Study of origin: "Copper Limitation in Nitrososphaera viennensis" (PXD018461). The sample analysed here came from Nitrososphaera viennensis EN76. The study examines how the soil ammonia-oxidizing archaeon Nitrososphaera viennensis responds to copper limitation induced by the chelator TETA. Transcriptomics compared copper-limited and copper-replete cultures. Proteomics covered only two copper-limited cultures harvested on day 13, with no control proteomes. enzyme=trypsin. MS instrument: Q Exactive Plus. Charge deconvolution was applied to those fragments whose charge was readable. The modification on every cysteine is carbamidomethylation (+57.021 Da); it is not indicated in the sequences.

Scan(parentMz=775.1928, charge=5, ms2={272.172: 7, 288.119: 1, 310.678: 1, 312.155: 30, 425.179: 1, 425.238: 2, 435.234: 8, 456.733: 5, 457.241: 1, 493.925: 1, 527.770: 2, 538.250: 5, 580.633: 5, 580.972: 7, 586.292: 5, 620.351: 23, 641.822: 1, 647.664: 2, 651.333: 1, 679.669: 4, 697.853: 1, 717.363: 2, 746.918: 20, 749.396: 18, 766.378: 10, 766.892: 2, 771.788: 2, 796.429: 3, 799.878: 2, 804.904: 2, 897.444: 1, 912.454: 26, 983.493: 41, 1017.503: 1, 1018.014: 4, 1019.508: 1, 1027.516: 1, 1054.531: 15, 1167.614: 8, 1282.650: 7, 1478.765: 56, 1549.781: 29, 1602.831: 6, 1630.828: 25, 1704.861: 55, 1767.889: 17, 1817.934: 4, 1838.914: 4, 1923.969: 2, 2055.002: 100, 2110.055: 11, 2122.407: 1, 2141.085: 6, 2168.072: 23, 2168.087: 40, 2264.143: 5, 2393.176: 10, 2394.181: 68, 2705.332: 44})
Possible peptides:
- VSRNEPLPTDREHVHATDLPEPVDLAAYEGKYPR, probability 0.99
Mods: none; Calculated mass: 3870.9289 Da; Precursor error: -0.3 ppm; Explained intensity: 82%; Backbone bonds with an ion: 19 of 33; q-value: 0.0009; Precursor neutral mass: 3870.928 Da; Order not shown by the fragments: V1-E5, P6-L7, P8-E12, T17-D18, P20-E21, P22-V23, G30-K31, P33-R34
Peak labels: 272.172: y2; 435.234: y3; 620.351: y5; 310.678: y5++; 749.396: y6; 912.454: y7; 456.733: y7++; 983.493: y8; 1054.531: y9; 527.770: y9++; 1167.614: y10; 1282.650: y11; 641.822: y11++; 1478.765: y13; 1704.861: y15; 1817.934: y16; 1017.503: y18++; 586.292: b5; 796.429: b7; 697.853: b12++; 766.378: b13++; 1630.828: b14; 1767.889: b15; 1838.914: b16; 2055.002: b18; 2168.087: b19; 2394.181: b21; 2705.332: b24; 1602.831: a14; 771.788: parent-NH3^5; 288.119: internal-ATD; 312.155: internal-PVD; 425.179: internal-HATD; 425.238: internal-PVDL; 538.250: internal-PEPVD; 651.333: internal-PEPVDL